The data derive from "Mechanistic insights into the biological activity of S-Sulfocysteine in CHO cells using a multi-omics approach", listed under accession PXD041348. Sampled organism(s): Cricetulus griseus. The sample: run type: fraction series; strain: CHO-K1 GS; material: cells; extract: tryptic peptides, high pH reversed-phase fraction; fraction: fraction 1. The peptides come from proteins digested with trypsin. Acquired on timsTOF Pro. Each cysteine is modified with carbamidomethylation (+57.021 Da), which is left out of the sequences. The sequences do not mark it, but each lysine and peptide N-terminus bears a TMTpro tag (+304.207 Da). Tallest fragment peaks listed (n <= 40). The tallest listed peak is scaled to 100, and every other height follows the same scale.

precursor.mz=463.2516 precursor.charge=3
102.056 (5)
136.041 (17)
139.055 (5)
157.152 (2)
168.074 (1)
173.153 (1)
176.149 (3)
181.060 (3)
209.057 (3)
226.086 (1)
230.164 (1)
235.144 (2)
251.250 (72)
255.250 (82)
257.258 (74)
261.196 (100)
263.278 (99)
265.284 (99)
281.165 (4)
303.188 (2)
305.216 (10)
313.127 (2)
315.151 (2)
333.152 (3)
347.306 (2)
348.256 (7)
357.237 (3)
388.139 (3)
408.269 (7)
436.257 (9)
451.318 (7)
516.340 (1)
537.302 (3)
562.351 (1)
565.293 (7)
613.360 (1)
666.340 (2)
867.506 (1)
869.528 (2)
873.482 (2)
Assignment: MEEGGEK
Certainty: 90%
Alternatives: none in contention
Chemical formula: C46[13C]14H100N10[15N]4O20S | Theoretical neutral mass: 1386.7310 Da | Backbone bonds with an ion: 3 of 6 | Taxon: Cricetulus griseus | Neutral mass: 1386.733 Da | Order taken from the database: E3-E6
Peaks accounted for:
102.06	E immonium
305.22	intact tag
436.26	b1
451.32	y1
537.30	a2
562.35	y2-H2O
565.29	b2
666.34	a3